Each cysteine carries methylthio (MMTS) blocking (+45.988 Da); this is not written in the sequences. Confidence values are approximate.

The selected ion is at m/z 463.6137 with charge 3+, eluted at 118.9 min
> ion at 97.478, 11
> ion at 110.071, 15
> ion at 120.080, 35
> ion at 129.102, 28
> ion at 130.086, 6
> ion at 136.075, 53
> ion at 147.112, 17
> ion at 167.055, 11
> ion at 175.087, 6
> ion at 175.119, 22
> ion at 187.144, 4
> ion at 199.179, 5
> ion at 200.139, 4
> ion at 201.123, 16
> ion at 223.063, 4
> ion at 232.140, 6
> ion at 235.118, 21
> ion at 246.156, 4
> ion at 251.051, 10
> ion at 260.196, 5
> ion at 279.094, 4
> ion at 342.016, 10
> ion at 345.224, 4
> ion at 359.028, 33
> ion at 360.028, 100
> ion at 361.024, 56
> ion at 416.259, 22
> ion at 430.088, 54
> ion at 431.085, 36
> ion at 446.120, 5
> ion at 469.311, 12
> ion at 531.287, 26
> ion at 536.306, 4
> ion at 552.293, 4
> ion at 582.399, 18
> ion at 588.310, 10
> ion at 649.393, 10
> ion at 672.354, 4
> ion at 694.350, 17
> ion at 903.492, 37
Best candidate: KNLIILYDAIGR - 99%
PTMs: none
Formula: C64H109N17O17
Intensity explained: 29%
Backbone bonds with an ion: 8 of 11
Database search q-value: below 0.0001
Labelled peaks:
> ion at 97.478, 11 "?"
> ion at 110.071, 15 "?"
> ion at 120.080, 35 "?"
> ion at 129.102, 28 "?"
> ion at 130.086, 6 "?"
> ion at 136.075, 53 "immonium Y"
> ion at 147.112, 17 "?"
> ion at 167.055, 11 "?"
> ion at 175.087, 6 "?"
> ion at 175.119, 22 "y1"
> ion at 187.144, 4 "?"
> ion at 199.179, 5 "?"
> ion at 200.139, 4 "?"
> ion at 201.123, 16 "?"
> ion at 223.063, 4 "?"
> ion at 232.140, 6 "y2"
> ion at 235.118, 21 "?"
> ion at 246.156, 4 "?"
> ion at 251.051, 10 "?"
> ion at 260.196, 5 "?"
> ion at 279.094, 4 "?"
> ion at 342.016, 10 "?"
> ion at 345.224, 4 "y3"
> ion at 359.028, 33 "?"
> ion at 360.028, 100 "?"
> ion at 361.024, 56 "?"
> ion at 416.259, 22 "y4"
> ion at 430.088, 54 "?"
> ion at 431.085, 36 "?"
> ion at 446.120, 5 "?"
> ion at 469.311, 12 "b4"
> ion at 531.287, 26 "y5"
> ion at 536.306, 4 "?"
> ion at 552.293, 4 "?"
> ion at 582.399, 18 "b5"
> ion at 588.310, 10 "?"
> ion at 649.393, 10 "?"
> ion at 672.354, 4 "?"
> ion at 694.350, 17 "y6"
> ion at 903.492, 37 "y8-NH3"

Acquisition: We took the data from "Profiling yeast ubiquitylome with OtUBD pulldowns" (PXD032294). In terms of species, the sample is from Saccharomyces cerevisiae. Recorded for this sample: material: whole cell lysate, affinity pulldown eluate; medium: YPD; time: mid-exponential phase. The digestion used trypsin. The experiment used Q Exactive as its mass spectrometer.